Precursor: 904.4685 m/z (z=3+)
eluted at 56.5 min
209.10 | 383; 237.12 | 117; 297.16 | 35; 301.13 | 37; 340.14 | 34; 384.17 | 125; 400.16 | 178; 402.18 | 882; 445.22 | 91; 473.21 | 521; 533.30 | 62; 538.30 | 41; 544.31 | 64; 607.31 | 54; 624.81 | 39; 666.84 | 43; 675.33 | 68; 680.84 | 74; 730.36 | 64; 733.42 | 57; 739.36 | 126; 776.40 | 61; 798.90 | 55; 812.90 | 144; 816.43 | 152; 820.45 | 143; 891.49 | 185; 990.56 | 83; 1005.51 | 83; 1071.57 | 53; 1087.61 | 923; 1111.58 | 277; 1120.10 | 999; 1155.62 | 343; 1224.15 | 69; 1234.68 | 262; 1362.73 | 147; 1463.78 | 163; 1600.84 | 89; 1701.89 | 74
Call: TYHAPAQQLTHTQFPVASSISLASR
Assignment confidence: secure
PTMs: none | Calculated mass: 2710.3827 Da | Precursor error: +0.4 ppm | Bond coverage: 15 of 24 | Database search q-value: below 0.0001 | Protein match: Msx2-interacting protein (Spen, Q62504) | Organism: Mus musculus | Observed mass: 2710.384 Da
Identified fragments:
209.10 | 383 (internal HA); 237.12 | 117 (a2); 297.16 | 35 (internal PAQ); 301.13 | 37 (internal YH); 340.14 | 34 (unassigned); 384.17 | 125 (b3-H2O); 400.16 | 178 (unassigned); 402.18 | 882 (b3); 445.22 | 91 (a4); 473.21 | 521 (b4); 533.30 | 62 (y5); 538.30 | 41 (internal PAQQL); 544.31 | 64 (y11(2+)); 607.31 | 54 (unassigned); 624.81 | 39 (b11(2+)); 666.84 | 43 (unassigned); 675.33 | 68 (b12(2+)); 680.84 | 74 (unassigned); 730.36 | 64 (b13-H2O(2+)); 733.42 | 57 (y7); 739.36 | 126 (b13(2+)); 776.40 | 61 (unassigned); 798.90 | 55 (unassigned); 812.90 | 144 (b14(2+)); 816.43 | 152 (y23(3+)); 820.45 | 143 (y8); 891.49 | 185 (y9); 990.56 | 83 (y10); 1005.51 | 83 (unassigned); 1071.57 | 53 (y20(2+)); 1087.61 | 923 (y11); 1111.58 | 277 (y21-NH3(2+)); 1120.10 | 999 (y21(2+)); 1155.62 | 343 (y22(2+)); 1224.15 | 69 (y23(2+)); 1234.68 | 262 (y12); 1362.73 | 147 (y13); 1463.78 | 163 (y14); 1600.84 | 89 (y15); 1701.89 | 74 (y16)

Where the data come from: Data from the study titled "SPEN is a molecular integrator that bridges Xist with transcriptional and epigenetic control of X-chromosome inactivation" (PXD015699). The specimen is from Mus musculus. Conditions of this sample: material: nuclear extract; extract: GFP-trap immunoprecipitate. Proteins were digested with trypsin. How were the spectra acquired? On Q Exactive HF-X, using HCD.